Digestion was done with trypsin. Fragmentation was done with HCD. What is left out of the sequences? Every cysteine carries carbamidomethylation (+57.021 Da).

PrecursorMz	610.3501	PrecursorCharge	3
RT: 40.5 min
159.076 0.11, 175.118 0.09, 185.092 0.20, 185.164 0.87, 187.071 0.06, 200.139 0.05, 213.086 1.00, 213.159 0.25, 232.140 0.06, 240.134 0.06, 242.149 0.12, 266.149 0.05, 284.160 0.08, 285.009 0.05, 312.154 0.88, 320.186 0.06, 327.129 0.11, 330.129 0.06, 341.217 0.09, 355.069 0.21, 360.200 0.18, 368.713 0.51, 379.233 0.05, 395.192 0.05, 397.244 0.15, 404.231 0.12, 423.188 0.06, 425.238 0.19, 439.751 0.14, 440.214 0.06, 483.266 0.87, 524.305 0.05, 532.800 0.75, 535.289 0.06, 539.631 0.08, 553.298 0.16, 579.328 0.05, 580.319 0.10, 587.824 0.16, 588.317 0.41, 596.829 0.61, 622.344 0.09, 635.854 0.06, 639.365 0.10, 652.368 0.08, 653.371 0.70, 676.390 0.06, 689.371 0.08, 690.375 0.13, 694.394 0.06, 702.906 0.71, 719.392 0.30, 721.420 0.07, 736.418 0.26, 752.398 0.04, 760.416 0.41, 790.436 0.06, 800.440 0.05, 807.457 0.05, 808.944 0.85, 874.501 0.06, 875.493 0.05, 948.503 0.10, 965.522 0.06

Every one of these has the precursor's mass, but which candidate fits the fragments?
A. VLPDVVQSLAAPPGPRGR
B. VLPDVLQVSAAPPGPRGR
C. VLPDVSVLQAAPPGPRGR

Answer B: VLPDVLQVSAAPPGPRGR. b and y ion matches: 16 for A, 20 for B and 16 for C.

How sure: 99%
Fragment assignments:
- y(1), 175.118
- y(2), 232.140
- y(6), 639.365
- y(6)^2, 320.186
- y(7), 736.418
- y(7)^2, 368.713
- y(8), 807.457
- y(8)^2, 404.231
- y(9)^2, 439.751
- y(10), 965.522
- y(10)^2, 483.266
- y(11)^2, 532.800
- y(12)^2, 596.829
- y(13)^2, 653.371
- y(14)^2, 702.906
- y(15)^2, 760.416
- y(16)^2, 808.944
- y(16)^3, 539.631
- b(2), 213.159
- b(4), 425.238
- b(5), 524.305
- y(6)-17, 622.344
- y(7)-17, 719.392
- y(7)-17^2, 360.200
- y(8)-17, 790.436
- y(10)-17, 948.503
- y(12)-18^2, 587.824
- y(12)-17^2, 588.317
- y(14)-17^2, 694.394
- a(2), 185.164
- a(4), 397.244
- internal-SA, 159.076
- internal-PD-28, 185.092
- internal-PD, 213.086
- internal-AAP, 240.134
- internal-LQ, 242.149
- internal-APP, 266.149
- internal-PDV, 312.154
- internal-VLQ, 341.217
- internal-PDVLQ, 553.298
- internal-PDVLQV, 652.368